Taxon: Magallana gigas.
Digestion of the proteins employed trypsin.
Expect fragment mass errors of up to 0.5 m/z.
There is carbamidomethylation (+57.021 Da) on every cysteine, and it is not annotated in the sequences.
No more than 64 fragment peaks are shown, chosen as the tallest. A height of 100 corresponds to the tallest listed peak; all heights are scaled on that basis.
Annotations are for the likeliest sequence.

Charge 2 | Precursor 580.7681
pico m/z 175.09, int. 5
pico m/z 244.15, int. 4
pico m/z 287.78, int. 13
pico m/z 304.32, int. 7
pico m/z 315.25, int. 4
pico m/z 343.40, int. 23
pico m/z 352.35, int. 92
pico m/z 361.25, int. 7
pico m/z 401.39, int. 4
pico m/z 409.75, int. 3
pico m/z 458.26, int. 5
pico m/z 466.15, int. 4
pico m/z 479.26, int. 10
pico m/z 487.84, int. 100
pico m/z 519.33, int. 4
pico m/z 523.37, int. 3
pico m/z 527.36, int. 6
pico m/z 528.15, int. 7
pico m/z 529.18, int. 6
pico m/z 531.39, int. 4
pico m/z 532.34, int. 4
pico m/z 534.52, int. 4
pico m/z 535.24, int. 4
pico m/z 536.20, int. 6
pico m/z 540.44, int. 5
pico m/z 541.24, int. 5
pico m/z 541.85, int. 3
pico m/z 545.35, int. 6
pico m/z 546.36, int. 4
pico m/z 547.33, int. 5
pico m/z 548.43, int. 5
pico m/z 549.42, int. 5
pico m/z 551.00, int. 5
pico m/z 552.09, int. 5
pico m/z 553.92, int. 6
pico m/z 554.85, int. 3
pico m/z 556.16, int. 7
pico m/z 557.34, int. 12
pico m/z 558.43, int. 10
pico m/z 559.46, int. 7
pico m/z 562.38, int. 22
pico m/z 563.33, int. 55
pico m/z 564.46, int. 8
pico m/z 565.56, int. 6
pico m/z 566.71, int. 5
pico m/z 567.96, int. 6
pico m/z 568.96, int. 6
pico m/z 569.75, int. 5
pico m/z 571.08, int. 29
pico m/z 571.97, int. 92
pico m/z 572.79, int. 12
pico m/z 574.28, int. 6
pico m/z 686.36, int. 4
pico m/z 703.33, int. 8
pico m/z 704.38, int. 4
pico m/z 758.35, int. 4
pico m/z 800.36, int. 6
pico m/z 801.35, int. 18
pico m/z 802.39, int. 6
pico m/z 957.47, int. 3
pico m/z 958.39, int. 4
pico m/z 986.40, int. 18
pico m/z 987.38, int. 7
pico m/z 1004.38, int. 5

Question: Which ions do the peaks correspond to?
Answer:
175.09: y1 +R
304.32: y2 +E
361.25: y3 +G
574.28: y5 +GR
287.78: y5++
703.33: y6 +E
352.35: y6++
409.75: y7++ +D
487.84: y9++ +GV
244.15: b3 +GEG
458.26: b5 +VD
986.40: b10
557.34: y5-NH3
686.36: y6-NH3
801.35: y7-NH3
957.47: y9-NH3
315.25: a4
571.97: precursor-H2O++
704.38: y6 iso1
802.39: y7-NH3 iso1
987.38: b10 iso1

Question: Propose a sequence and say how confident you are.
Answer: GEGVDEGRGER
Conf.: firm
Close rivals: n/a

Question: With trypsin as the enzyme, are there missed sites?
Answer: 1 missed: after R8.

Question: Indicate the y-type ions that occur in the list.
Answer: y1, y2, y3, y5, y6, y7 and y9.

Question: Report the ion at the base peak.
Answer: Ion: y9++. m/z: 487.84. Corresponds to the last 9 residues (GVDEGRGER), charge 2+.

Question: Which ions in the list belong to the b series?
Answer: b3, b5 and b10.